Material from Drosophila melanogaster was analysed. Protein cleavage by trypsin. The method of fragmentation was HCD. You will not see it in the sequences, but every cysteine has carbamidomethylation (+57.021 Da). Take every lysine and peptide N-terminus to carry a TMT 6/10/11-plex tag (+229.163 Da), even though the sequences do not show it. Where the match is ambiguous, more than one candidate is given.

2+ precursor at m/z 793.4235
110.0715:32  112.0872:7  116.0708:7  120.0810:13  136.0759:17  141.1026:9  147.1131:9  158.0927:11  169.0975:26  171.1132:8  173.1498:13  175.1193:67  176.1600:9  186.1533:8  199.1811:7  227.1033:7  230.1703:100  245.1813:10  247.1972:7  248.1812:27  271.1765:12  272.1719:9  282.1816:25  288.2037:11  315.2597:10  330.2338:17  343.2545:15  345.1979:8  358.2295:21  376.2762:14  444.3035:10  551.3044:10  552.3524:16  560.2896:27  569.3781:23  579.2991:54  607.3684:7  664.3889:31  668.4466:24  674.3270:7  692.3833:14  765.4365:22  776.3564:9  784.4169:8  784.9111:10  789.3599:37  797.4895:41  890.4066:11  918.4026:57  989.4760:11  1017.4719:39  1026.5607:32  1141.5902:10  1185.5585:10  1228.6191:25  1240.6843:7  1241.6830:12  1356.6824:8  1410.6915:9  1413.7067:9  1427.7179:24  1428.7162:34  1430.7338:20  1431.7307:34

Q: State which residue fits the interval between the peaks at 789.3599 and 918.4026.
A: That is a gap of 129.0427, so it matches glutamate (E) (residue mass 129.0426).

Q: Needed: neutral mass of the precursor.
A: The neutral mass is 1584.832 Da, from (m/z − 1.00728) × 2.

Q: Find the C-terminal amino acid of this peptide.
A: R (arginine).

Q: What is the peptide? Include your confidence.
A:
  QSDNDEVPALIR (99%)

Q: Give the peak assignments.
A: 112.0872 (immonium R-NH3), 141.1026 (internal PA-CO), 158.0927 (y1-NH3), 169.0975 (internal PA), 175.1193 (y1), 230.1703 (cleaved tag), 271.1765 (y2-NH3), 282.1816 (internal PAL), 288.2037 (y2), 330.2338 (a1), 358.2295 (b1), 552.3524 (y5-NH3), 560.2896 (b3), 569.3781 (y5), 668.4466 (y6), 674.3270 (b4), 784.4169 (parent-H2O^2+), 784.9111 (parent-NH3^2+), 789.3599 (b5), 797.4895 (y7), 890.4066 (a6), 918.4026 (b6), 989.4760 (a7), 1017.4719 (b7), 1026.5607 (y9), 1141.5902 (y10), 1185.5585 (b9), 1228.6191 (y11)

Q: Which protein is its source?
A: RE14391p (Sec63, Q9VS57), residues 270 to 281.

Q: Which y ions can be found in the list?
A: y1, y2, y5, y6, y7, y9, y10 and y11.

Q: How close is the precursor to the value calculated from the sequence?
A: m/z calculated: 793.4228. Resulting error: +0.9 ppm.

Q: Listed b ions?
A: b1, b3, b4, b5, b6, b7 and b9.